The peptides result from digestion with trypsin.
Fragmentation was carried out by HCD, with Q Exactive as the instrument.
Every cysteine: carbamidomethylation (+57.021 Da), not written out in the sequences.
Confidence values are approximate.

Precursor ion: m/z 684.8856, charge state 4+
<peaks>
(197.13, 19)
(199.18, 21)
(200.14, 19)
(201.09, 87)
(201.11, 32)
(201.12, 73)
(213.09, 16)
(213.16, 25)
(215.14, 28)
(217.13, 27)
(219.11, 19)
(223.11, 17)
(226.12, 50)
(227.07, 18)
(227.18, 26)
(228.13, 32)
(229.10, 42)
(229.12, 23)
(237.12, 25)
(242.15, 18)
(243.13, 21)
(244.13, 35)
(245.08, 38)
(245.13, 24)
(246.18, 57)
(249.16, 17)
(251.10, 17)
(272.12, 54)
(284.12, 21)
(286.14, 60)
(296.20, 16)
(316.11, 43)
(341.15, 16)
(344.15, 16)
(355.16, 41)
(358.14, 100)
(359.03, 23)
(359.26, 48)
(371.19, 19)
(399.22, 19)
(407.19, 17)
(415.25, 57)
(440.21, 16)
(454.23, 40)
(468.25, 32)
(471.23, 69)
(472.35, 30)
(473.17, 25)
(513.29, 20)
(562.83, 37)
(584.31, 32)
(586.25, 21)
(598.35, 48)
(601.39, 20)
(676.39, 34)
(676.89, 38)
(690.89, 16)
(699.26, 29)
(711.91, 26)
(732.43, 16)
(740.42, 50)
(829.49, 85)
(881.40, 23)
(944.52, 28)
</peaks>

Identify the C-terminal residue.
Residue: lysine (K).

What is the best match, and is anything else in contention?
DKYILLAHAVAVGAGIAEDPMEIIVK
Est. probability: 90%

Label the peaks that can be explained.
226.12 -> b2-H2O, 228.13 -> internal AVG, 242.15 -> internal AVA, 244.13 -> b2, 246.18 -> y2, 316.11 -> internal AED, 358.14 -> internal PME, 359.26 -> y3, 371.19 -> internal GIAE, 407.19 -> b3, 415.25 -> y7²⁺, 471.23 -> internal PMEI, 472.35 -> y4, 473.17 -> internal EDPM, 513.29 -> b9²⁺, 562.83 -> b10²⁺, 584.31 -> internal PMEII, 598.35 -> b11²⁺, 601.39 -> y5, 676.39 -> b13²⁺, 676.89 -> b13²⁺+i, 711.91 -> b14²⁺, 732.43 -> y6, 740.42 -> b15²⁺, 829.49 -> y7, 944.52 -> y8

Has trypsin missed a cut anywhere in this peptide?
1 altogether: after K2.